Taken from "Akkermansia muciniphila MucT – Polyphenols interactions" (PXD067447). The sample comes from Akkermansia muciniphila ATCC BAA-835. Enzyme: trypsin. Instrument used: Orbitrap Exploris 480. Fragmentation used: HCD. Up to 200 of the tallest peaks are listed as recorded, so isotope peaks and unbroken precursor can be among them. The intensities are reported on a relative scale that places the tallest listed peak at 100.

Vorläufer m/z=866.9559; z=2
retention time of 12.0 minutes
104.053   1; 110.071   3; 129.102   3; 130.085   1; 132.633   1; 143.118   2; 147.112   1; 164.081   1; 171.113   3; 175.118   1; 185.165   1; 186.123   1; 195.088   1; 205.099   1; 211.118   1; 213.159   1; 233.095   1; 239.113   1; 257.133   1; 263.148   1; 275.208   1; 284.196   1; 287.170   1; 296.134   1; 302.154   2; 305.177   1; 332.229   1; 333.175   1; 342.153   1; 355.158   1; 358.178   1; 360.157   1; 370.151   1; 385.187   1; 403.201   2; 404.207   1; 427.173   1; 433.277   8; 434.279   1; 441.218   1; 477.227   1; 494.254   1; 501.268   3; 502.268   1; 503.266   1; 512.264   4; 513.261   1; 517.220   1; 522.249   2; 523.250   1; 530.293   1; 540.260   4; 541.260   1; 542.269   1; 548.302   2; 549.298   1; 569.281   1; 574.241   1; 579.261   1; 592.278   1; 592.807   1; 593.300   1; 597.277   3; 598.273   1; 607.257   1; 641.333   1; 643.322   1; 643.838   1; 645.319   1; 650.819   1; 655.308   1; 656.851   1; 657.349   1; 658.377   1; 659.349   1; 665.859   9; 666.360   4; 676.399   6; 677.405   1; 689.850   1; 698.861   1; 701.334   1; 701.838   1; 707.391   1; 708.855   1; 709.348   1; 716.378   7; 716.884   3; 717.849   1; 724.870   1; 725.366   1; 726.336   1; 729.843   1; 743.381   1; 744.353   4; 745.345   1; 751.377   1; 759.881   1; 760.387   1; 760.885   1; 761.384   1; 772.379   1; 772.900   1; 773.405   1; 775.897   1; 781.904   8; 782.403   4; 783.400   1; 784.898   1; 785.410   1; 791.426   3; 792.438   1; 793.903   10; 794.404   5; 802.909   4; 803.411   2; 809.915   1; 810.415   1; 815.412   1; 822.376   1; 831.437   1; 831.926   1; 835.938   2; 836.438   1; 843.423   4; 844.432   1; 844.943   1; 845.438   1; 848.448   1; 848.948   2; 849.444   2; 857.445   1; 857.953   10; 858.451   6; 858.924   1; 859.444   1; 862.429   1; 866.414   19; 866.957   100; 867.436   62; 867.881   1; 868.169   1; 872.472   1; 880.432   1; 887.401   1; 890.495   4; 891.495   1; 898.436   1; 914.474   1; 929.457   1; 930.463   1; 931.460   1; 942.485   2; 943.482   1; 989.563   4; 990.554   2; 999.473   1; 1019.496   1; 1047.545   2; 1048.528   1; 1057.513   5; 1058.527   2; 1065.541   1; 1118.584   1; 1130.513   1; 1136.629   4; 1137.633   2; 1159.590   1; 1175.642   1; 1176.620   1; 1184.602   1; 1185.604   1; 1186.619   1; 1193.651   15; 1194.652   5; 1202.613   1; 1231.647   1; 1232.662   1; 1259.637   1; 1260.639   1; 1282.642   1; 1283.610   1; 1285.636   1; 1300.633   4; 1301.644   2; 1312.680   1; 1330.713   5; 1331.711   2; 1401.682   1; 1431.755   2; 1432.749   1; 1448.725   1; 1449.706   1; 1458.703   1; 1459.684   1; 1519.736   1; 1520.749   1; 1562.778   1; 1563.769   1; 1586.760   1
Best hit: AVMTHGFVVDKDTGKK (prob. 0.99)
Modifications: none
Monoisotopic mass: 1731.8978 Da
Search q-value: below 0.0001
Source protein: Isoleucine--tRNA ligase (ileS, B2UM84)
Location: 582-597
Organism: Akkermansia muciniphila
Stretches of unproven order: none
Annotated peaks: 104.053: immonium M, 110.071: immonium H, 129.102: y1-H2O, 130.085: y1-NH3, 143.118: a2, 147.112: y1, 171.113: b2, 186.123: internal GK, 195.088: internal HG, 205.099: internal GF, 211.118: internal TH-CO, 233.095: internal MT, 239.113: internal TH, 275.208: y2, 287.170: internal TGK, 296.134: internal THG, 302.154: b3, 332.229: y3, 342.153: internal HGF, 370.151: internal MTH, 385.187: b4-H2O, 403.201: b4, 404.207: b4 M+1, 427.173: internal MTHG, 433.277: y4, 434.279: y4 M+1, 512.264: a5, 522.249: b5-H2O, 523.250: b5-H2O M+1, 530.293: y5-H2O, 540.260: b5, 541.260: b5 M+1, 548.302: y5, 597.277: b6, 650.819: b12 2+, 656.851: y12-H2O 2+, 657.349: y12-H2O 2+ M+1, 665.859: y12 2+, 666.360: y12 2+ M+1, 676.399: y6, 677.405: y6 M+1, 716.378: y13 2+, 716.884: y13 2+ M+1, 726.336: b7-H2O, 744.353: b7, 772.900: y14-H2O 2+, 773.405: y14-H2O 2+ M+1, 781.904: y14 2+, 782.403: y14 2+ M+1, 784.898: b15-H2O 2+, 791.426: y7, 793.903: b15 2+, 794.404: b15 2+ M+1, 831.437: y15 2+, 843.423: b8, 844.432: b8 M+1, 845.438: b8 M+2, 857.953: precursor-H2O 2+, 858.451: precursor-H2O 2+ M+1, 866.957: precursor 2+, 890.495: y8, 891.495: y8 M+1, 942.485: b9, 943.482: b9 M+1, 989.563: y9, 1057.513: b10, 1136.629: y10, 1137.633: y10 M+1, 1175.642: y11-H2O, 1176.620: y11-NH3, 1185.604: b11, 1193.651: y11, 1194.652: y11 M+1, 1283.610: b12-NH3, 1300.633: b12, 1301.644: b12 M+1, 1330.713: y12, 1331.711: y12 M+1, 1401.682: b13, 1431.755: y13, 1432.749: y13 M+1, 1458.703: b14